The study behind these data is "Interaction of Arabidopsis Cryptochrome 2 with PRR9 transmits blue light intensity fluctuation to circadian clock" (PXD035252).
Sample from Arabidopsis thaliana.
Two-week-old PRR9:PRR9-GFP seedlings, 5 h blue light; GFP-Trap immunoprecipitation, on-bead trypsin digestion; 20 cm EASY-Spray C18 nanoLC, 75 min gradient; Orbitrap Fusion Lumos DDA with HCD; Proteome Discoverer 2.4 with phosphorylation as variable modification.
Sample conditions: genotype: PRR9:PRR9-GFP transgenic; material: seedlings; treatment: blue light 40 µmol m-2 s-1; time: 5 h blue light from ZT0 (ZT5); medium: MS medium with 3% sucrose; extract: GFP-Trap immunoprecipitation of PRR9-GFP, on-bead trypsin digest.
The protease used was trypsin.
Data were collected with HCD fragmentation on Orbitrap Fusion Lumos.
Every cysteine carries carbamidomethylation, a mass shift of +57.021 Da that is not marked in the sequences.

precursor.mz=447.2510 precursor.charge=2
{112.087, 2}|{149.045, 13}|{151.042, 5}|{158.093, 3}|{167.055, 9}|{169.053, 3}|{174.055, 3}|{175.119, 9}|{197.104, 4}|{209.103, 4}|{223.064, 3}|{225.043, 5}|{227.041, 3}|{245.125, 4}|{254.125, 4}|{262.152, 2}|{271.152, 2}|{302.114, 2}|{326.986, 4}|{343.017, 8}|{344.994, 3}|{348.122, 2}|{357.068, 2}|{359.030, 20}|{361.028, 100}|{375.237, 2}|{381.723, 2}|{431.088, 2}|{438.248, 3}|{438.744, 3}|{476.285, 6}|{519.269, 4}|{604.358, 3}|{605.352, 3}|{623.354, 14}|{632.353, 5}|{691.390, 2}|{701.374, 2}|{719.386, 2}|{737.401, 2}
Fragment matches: 112.087: imm R-NH3; 158.093: y1-NH3; 175.119: y1; 245.125: y2-NH3; 254.125: b2-NH3; 262.152: y2; 271.152: b2; 375.237: y3; 438.248: precursor-H2O^2+; 438.744: precursor-NH3^2+; 519.269: b4; 604.358: a5; 623.354: y5; 632.353: b5; 691.390: a6; 701.374: b6-H2O; 719.386: b6
Sequence: NRTFISR
ID confidence: highly likely
Modified residues: none
Formula: C38H64N14O11
Calculated mass: 892.4879 Da
Backbone bonds with an ion: 4 of 6
Stretches of unproven order: N1-R2, T3-F4